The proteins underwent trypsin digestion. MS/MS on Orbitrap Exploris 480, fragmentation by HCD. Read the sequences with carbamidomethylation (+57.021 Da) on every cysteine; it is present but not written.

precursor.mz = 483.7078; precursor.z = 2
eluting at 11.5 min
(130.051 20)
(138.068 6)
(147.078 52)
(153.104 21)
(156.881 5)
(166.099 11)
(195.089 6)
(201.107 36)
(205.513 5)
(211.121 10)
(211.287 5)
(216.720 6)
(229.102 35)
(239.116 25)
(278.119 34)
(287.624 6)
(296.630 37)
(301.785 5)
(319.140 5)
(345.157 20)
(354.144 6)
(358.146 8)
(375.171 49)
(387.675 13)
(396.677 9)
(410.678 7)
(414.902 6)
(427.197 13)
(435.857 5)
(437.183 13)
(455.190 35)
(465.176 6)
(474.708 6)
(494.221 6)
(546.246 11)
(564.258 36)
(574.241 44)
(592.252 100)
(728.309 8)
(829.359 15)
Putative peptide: HTTDHPMQ
Reliability: 0.99
Monoisotopic mass: 965.4025 Da
Precursor mass error: -1.5 ppm
Matched intensity: 83%
Backbone bonds with an ion: 6 of 7
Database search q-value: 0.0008
Order not fixed by the main ion series: T3-D4
Fragment assignments:
  592.252 b5+
  147.078 y1+
  375.171 y3+
  574.241 b5-H2O+
  296.630 b5++
  201.107 internal PM-CO
  564.258 a5+
  455.190 b4+
  229.102 internal PM
  278.119 y2+
  239.116 b2+
  130.051 y1-NH3+
  345.157 b6++
  829.359 y7+
  427.197 a4+
  437.183 b4-H2O+
  211.121 a2+
  728.309 y6+
  358.146 y3-NH3+
  410.678 b7++
  354.144 internal TDH
  474.708 prec-H2O++
  287.624 b5-H2O++
  494.221 y4-H2O+